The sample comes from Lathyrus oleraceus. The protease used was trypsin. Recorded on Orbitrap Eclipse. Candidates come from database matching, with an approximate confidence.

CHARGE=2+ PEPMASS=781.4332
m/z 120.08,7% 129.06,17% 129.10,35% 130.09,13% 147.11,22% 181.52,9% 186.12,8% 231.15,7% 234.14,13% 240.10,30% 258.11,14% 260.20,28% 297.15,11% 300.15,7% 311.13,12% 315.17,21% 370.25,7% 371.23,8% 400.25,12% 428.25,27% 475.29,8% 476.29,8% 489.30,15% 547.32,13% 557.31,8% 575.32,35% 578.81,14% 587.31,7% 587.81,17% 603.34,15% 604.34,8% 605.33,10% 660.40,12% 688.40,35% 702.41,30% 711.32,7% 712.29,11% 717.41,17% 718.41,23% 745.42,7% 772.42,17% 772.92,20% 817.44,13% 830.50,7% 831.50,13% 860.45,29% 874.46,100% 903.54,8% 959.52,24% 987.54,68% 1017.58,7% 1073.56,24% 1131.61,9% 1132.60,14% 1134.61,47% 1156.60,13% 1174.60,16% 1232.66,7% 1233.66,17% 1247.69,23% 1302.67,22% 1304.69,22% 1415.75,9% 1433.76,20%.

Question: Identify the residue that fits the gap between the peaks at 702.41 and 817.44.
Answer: It works out to 115.03, which fits aspartate (D) (residue mass 115.03).

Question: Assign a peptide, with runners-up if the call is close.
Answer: {"KGELFLGDVNTQLK": 0.99}

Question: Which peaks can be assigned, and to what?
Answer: 147.11: y1 | 260.20: y2 | 489.30: y4 | 603.34: y5 | 702.41: y6 | 817.44: y7 | 874.46: y8 | 987.54: y9 | 1134.61: y10 | 1247.69: y11 | 1433.76: y13 | 186.12: b2 | 315.17: b3 | 428.25: b4 | 575.32: b5 | 688.40: b6 | 745.42: b7 | 860.45: b8 | 959.52: b9 | 1073.56: b10 | 1174.60: b11 | 587.81: b11^2 | 1302.67: b12 | 1415.75: b13 | 129.10: y1-18 | 130.09: y1-17 | 370.25: y3-18 | 371.23: y3-17 | 297.15: b3-18 | 557.31: b5-18 | 1156.60: b11-18 | 578.81: b11-18^2 | 400.25: a4 | 547.32: a5 | 660.40: a6 | 772.42: precursor-18^2 | 772.92: precursor-17^2 | 300.15: int. GEL | 120.08: F immonium